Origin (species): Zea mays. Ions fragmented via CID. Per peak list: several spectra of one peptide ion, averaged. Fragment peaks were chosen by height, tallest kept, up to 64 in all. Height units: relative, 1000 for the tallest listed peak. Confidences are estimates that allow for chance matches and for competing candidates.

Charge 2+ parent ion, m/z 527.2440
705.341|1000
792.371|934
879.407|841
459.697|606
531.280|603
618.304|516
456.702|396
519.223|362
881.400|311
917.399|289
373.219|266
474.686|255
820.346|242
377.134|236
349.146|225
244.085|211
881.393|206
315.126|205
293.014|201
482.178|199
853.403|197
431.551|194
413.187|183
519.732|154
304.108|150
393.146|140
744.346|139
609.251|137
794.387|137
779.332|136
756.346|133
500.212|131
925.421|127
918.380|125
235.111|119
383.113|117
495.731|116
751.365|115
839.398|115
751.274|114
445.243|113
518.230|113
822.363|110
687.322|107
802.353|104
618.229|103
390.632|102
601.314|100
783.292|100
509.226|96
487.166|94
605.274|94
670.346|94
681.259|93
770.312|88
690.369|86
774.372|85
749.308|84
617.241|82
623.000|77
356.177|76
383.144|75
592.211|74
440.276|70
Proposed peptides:
1) SSSSSSSAPTR	confident
Formula: C39H68N14O20
Intensity explained: 37%
Residues whose order the peaks leave open: S7-A8, P9-R11
Labelled peaks: 705.341 -> y7 | 792.371 -> y8 | 879.407 -> y9 | 531.280 -> y5 | 618.304 -> y6 | 373.219 -> y3 | 244.085 -> b3-18 | 518.230 -> prec-18(2+) | 687.322 -> y7-18 | 681.259 -> b8 | 774.372 -> y8-18 | 592.211 -> b7-18